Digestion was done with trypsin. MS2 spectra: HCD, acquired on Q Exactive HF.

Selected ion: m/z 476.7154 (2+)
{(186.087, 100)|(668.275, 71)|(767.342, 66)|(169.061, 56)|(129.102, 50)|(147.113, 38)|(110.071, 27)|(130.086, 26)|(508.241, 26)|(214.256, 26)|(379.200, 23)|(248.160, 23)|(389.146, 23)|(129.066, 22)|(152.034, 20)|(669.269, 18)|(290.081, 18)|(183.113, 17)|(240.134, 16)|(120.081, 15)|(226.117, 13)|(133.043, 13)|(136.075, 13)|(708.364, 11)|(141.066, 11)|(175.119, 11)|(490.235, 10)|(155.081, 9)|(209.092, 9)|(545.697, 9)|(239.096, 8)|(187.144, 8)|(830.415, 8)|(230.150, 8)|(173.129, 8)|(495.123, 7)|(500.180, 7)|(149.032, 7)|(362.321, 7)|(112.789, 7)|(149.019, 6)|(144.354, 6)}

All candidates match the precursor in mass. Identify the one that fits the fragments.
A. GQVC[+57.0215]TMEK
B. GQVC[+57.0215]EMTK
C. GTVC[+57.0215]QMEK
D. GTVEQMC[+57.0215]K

Choice B (GQVC[+57.0215]EMTK). Matches (b and y ions) = 5 for A, 7 for B, 1 for C and 1 for D.

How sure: 0.99
Peak assignments: 186.087 (b2), 668.275 (y5), 767.342 (y6), 169.061 (b2-NH3), 129.102 (y1-H2O), 147.113 (y1), 130.086 (y1-NH3), 508.241 (y4), 379.200 (y3), 248.160 (y2), 389.146 (int(VC[+57.0215]E)), 290.081 (int(C[+57.0215]E)), 133.043 (immonium C(cam)), 490.235 (y4-H2O), 230.150 (y2-H2O)